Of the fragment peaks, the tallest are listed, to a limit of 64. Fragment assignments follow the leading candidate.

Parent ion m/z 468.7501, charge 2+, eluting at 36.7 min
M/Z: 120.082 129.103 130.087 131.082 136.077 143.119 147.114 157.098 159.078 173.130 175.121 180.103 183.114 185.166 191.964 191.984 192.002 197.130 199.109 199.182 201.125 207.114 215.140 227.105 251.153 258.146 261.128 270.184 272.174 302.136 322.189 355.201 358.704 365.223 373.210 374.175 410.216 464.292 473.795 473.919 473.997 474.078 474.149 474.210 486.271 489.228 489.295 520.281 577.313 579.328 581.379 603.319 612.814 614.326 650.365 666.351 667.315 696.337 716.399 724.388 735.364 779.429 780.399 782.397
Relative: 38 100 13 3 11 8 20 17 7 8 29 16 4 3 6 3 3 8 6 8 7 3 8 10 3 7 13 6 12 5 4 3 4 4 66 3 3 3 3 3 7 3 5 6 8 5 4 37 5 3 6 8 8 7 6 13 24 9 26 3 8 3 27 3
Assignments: y1 at 147.114 | y3 at 373.210 | y4 at 520.281 | y5 at 667.315 | y6 at 780.399 | b2 at 157.098 | b3 at 270.184 | y1-NH3 at 130.087 | y2-H2O at 258.146 | y3-H2O at 355.201 | y5-CH4SO at 603.319 | y6-CH4SO at 716.399 | a2 at 129.103 | internal PE-CO at 199.109 | internal PE at 227.105 | internal LM[Oxidation] at 261.128 | internal FPE at 374.175 | Imm-F at 120.082
Candidate peptides:
1. GVLM[Oxidation]FPEK, 0.99
Modifications: oxidation on M4
Molecular formula: C43H69N9O12S
Bond coverage: 5 of 7
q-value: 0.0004
Protein: Structure-specific endonuclease subunit SLX4 (SLX4, Q8IY92)
Location: 1113-1120
Protein's organism: Homo sapiens
Order taken from the database: G1-V2, P6-E7

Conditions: The origin of the sample is Homo sapiens. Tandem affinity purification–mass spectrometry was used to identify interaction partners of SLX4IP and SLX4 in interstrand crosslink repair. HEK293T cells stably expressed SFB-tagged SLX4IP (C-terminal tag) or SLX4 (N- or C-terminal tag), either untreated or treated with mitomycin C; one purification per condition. Recorded for this sample: strain: HEK293T; material: cells; treatment: untreated; extract: tandem affinity purification (streptavidin and S-protein beads). The digest was prepared with trypsin. Data were collected with HCD fragmentation on Q Exactive.